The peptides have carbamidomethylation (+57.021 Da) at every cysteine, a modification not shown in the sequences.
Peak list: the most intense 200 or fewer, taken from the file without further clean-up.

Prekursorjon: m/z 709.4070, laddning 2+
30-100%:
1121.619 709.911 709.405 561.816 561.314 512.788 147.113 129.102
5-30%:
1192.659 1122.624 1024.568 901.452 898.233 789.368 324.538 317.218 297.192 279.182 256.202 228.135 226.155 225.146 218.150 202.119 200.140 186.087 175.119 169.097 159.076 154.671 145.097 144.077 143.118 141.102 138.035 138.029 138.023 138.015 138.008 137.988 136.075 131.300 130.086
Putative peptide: KPAPPPSPDTIVAK [0.90]
Formula: C65H108N16O19
Monoisotopic mass: 1416.7977 Da
Mass error: +1.3 ppm
Explained intensity: 73%
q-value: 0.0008
Identified fragments:
ion	m/z
precursor++	709.405
y(1)-H2O	129.102
y(11)++	561.314
precursor++ isotope	709.911
y(1)	147.113
y(10)++	512.788
y(11)++ isotope	561.816
y(11)	1121.619
b(3)-H2O	279.182
b(3)	297.192
y(10)	1024.568
int(PA)	169.097
y(11) isotope	1122.624
y(2)	218.150
y(3)	317.218
y(12)	1192.659
y(2)-H2O	200.140
int(PA-CO)	141.102
b(2)	226.155
y(1)-NH3	130.086

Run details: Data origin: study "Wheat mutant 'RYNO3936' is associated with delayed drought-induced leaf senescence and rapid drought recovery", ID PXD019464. Sample: Triticum aestivum. Conditions of this sample: material: leaf. Digestion was done with trypsin. Acquired on Orbitrap Fusion.